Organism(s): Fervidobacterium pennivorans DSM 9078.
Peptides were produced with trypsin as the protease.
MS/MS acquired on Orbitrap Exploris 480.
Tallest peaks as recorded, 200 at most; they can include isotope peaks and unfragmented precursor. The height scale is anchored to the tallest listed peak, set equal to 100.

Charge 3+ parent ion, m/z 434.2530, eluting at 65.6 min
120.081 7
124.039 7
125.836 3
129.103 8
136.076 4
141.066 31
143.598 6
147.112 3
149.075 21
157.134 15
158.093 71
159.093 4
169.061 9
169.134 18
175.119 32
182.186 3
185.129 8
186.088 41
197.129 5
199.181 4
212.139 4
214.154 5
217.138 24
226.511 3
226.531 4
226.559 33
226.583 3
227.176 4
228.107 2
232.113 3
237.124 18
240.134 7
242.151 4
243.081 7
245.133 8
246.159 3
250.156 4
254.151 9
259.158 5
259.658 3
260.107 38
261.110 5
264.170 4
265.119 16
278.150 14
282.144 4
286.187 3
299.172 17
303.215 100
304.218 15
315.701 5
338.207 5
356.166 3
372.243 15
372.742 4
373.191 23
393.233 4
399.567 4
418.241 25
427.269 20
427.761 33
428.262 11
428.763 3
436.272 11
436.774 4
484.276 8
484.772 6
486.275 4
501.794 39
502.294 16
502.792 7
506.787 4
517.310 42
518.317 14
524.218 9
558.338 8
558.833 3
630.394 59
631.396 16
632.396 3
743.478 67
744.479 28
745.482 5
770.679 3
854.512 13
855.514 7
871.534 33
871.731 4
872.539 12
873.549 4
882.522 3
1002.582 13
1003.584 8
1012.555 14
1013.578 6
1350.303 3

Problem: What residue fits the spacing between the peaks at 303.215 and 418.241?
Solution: The gap amounts to 115.026; the matching residue is aspartate (D) at residue mass 115.027.

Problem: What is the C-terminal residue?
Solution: It is arginine (R).

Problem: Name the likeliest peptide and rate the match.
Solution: NAIMQLLVDKR (prob. 99%)

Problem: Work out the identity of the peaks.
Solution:
303.215 y2
158.093 a2
743.478 y6
630.394 y5
517.310 y4
186.088 b2
501.794 y8²⁺
260.107 internal MQ
427.761 y7-NH3²⁺
871.534 y7
175.119 y1
744.479 y6 M+1
418.241 y3
217.138 internal IM-CO
373.191 internal IMQ
427.269 y7-H2O²⁺
299.172 b3
631.396 y5 M+1
502.294 y8²⁺ M+1
372.243 y6²⁺
157.134 internal AI-CO
304.218 y2 M+1
518.317 y4 M+1
854.512 y7-NH3
1002.582 y8
872.539 y7 M+1
428.262 y7-NH3²⁺ M+1
436.272 y7²⁺
169.061 b2-NH3
185.129 internal AI
1003.584 y8 M+1
245.133 internal IM
558.338 y9²⁺
502.792 y8²⁺ M+2
855.514 y7-NH3 M+1
143.598 y2-NH3²⁺
315.701 y5²⁺
261.110 internal MQ M+1
259.158 y4²⁺
214.154 internal QL-CO
745.482 y6 M+2
436.774 y7²⁺ M+1
242.151 internal QL
282.144 b3-NH3
873.549 y7 M+2
227.176 internal LL
250.156 y4-H2O²⁺
199.181 internal LL-CO
486.275 internal IMQL
372.742 y6²⁺ M+1
286.187 y2-NH3
259.658 y4²⁺ M+1
632.396 y5 M+2
428.763 y7-NH3²⁺ M+2
232.113 internal MQ-CO

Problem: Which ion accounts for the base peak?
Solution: The ion observed at m/z 303.215 is y2. It represents the last 2 residues (KR), charge 1+.

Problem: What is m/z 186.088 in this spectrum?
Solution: The m/z 186.088 peak is b2, meaning the first 2 residues (NA), charge 1+.

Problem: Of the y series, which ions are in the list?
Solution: y1, y2, y3, y4, y5, y6, y7, y8 and y9.